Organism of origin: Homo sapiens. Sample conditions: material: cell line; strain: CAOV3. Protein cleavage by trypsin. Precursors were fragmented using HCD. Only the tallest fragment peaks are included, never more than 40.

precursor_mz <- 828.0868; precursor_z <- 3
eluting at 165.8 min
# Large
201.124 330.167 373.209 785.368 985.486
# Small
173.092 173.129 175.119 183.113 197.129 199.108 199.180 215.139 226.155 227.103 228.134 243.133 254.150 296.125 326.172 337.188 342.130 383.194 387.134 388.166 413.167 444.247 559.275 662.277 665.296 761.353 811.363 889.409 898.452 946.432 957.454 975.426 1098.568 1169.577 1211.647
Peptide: M(ox)KEEQVQGPVELLSIPEDAPEK
Certainty: 99%
Competing matches: none found
Modifications: oxidation on M1; Mass error: +3.1 ppm; Intensity explained: 78%; From protein: ESF1 homolog (ESF1, Q9H501)
Interpreted peaks: 373.209 -> y(3)+ +PEK | 444.247 -> y(4)+ +A | 559.275 -> y(5)+ +D | 785.368 -> y(7)+ +PE | 898.452 -> y(8)+ +I | 985.486 -> y(9)+ +S | 1098.568 -> y(10)+ +L | 1211.647 -> y(11)+ +L | 662.277 -> b(5)+ | 761.353 -> b(6)+ +V | 889.409 -> b(7)+ +Q | 946.432 -> b(8)+ +G | 173.129 -> internal-LS-CO | 183.113 -> internal-LS-H2O | 197.129 -> internal-PV | 199.108 -> internal-PE-CO | 201.124 -> internal-LS | 215.139 -> internal-EL-CO | 227.103 -> internal-PE | 228.134 -> internal-QV | 243.133 -> internal-EL | 254.150 -> internal-GPV | 326.172 -> internal-PVE | 342.130 -> internal-PED | 383.194 -> internal-GPVE | 413.167 -> internal-PEDA